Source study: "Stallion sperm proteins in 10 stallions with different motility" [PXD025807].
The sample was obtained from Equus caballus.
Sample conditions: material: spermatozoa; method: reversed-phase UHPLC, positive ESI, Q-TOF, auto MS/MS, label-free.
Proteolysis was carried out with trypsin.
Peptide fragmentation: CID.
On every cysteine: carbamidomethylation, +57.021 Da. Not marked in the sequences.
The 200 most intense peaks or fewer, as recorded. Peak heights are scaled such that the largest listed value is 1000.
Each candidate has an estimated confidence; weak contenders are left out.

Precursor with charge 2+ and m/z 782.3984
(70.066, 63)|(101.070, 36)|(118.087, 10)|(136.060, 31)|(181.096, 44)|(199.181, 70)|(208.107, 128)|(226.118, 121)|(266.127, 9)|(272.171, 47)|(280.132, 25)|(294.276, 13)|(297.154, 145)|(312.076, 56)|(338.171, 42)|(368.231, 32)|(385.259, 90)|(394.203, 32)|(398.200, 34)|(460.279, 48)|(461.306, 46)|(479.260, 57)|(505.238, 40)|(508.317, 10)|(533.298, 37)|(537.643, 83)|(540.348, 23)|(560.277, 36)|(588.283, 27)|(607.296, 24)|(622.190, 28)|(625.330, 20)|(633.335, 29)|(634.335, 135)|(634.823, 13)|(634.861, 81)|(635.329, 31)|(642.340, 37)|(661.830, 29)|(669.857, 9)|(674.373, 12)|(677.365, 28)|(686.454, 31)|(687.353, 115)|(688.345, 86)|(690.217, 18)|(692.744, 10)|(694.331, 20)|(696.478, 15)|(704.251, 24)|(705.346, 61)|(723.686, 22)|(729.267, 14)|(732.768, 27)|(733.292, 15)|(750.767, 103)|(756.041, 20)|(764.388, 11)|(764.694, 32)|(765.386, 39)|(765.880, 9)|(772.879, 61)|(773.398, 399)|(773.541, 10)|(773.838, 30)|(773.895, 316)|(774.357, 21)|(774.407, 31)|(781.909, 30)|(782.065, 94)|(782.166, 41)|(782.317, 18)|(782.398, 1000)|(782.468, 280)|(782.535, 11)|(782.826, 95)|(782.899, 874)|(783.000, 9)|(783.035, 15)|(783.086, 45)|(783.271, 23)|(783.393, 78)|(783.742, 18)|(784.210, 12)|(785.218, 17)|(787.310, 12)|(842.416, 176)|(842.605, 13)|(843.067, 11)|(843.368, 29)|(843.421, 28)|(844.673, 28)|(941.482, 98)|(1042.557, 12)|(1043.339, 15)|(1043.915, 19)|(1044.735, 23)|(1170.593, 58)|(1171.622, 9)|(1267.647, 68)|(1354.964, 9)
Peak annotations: 272.17 y2 | 385.26 y3 | 842.42 y7 | 941.48 y8 | 1170.59 y10 | 1267.65 y11 | 634.34 y11++ | 669.86 y12++ | 226.12 b2 | 297.15 b3 | 394.20 b4 | 368.23 y3-NH3 | 625.33 y11-H2O++ | 208.11 b2-H2O | 280.13 b3-NH3 | 505.24 b5-NH3 | 705.35 b7-NH3 | 101.07 a1 | 773.40 precursor-H2O++ | 782.40 precursor++ | 398.20 internal APQT | 70.07 immonium P | 773.90 precursor-H2O++ M+1
Putative peptide: QPAPQTVPACELPR
Confidence: high
Next best: none found
Calculated monoisotopic mass: 1562.7875 Da
Error: -3.4 ppm
Protein: Tektin (TEKT4, F7CAX9)
Species: Equus caballus